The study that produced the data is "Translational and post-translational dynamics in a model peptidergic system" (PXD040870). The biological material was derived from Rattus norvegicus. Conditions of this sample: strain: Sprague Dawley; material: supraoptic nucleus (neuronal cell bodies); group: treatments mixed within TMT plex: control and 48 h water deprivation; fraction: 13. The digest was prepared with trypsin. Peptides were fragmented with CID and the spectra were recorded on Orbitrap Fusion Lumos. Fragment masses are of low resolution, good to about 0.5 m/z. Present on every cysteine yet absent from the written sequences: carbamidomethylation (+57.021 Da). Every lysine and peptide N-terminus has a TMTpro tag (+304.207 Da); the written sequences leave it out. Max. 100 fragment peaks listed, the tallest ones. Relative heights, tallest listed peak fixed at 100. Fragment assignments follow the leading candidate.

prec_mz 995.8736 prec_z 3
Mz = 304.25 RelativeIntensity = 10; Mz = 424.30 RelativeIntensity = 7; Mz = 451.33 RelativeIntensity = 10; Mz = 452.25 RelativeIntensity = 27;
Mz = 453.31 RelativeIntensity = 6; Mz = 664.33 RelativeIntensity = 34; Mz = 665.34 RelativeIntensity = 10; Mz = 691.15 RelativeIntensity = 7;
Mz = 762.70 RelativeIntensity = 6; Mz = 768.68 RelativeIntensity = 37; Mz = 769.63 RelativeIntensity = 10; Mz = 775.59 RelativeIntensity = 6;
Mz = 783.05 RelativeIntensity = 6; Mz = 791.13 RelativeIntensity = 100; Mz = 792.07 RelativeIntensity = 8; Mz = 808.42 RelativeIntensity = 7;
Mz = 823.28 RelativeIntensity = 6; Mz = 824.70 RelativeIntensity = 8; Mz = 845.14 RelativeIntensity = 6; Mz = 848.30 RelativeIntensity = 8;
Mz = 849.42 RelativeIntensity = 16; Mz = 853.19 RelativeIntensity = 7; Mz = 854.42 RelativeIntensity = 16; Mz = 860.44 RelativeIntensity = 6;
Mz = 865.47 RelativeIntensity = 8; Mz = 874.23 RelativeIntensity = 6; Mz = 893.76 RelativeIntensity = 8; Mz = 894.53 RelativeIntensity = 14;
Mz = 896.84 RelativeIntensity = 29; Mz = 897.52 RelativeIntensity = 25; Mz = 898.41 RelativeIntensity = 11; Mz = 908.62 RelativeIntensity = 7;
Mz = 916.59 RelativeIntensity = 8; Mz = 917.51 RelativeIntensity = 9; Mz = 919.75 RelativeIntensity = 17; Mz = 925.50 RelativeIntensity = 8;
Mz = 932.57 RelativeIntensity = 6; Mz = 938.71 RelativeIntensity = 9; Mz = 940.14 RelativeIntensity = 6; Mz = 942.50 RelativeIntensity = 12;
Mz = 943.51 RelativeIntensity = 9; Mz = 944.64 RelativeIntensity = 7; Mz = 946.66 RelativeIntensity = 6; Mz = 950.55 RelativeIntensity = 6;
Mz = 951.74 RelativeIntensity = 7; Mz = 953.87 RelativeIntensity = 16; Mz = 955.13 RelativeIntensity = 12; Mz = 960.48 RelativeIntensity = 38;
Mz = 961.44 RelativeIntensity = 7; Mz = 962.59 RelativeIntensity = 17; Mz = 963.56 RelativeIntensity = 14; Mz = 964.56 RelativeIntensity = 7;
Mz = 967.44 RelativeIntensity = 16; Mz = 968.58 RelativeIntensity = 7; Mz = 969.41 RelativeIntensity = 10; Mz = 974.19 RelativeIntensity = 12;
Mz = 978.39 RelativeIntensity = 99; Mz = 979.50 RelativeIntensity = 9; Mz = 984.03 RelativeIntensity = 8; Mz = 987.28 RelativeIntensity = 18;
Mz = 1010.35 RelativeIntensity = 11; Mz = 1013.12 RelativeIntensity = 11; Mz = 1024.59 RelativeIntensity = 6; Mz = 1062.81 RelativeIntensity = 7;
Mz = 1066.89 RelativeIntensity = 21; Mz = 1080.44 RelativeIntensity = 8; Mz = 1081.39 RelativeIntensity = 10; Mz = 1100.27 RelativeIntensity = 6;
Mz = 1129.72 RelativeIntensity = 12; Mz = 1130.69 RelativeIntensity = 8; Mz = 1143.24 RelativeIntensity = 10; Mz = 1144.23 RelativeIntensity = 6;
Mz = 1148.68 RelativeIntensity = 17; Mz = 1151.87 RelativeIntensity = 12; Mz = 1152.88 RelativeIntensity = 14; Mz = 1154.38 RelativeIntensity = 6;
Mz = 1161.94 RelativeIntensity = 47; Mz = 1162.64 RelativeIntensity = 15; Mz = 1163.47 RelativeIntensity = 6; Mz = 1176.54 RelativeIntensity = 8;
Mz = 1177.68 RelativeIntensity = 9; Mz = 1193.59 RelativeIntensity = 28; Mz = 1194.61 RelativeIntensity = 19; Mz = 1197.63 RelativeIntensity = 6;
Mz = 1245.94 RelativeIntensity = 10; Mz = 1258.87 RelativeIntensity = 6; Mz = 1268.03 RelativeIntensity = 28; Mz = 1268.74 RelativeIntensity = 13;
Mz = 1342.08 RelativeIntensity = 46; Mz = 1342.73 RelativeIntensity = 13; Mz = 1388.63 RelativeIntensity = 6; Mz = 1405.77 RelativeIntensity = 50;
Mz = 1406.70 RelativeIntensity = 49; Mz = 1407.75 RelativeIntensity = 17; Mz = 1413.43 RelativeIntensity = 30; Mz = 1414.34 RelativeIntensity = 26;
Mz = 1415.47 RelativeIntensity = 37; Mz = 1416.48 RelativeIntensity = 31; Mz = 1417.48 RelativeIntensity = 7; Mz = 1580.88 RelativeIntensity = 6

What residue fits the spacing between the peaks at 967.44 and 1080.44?
The observed gap, 113.00, agrees with the residue mass of leucine or isoleucine (L/I), 113.08.

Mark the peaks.
304.25: y2; 691.15: y6; 854.42: y7; 967.44: y8; 1080.44: y9; 1193.59: y10; 1405.77: y12; 919.75: y13^2; 1161.94: y17^2; 1268.03: y19^2; 452.25: b1; 664.33: b3; 849.42: b5; 962.59: b6; 1148.68: b7; 1580.88: b8; 791.13: b8^2; 896.84: b10^2; 953.87: b11^2; 1010.35: b12^2; 1066.89: b13^2; 1342.08: b18^2; 424.30: a1; 453.31: b1 13C; 665.34: b3 13C; 968.58: y8 13C; 1194.61: y10 13C; 1406.70: y12 13C

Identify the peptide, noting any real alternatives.
FPDGQIWKPDILLYNSADER (confident, 99%)

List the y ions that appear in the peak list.
y2, y6, y7, y8, y9, y10, y12, y13, y17 and y19.

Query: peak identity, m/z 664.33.
The identity of the m/z 664.33 peak is b3: the first 3 residues (FPD), charge 1+.

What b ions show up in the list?
b1, b3, b5, b6, b7, b8, b10, b11, b12, b13 and b18.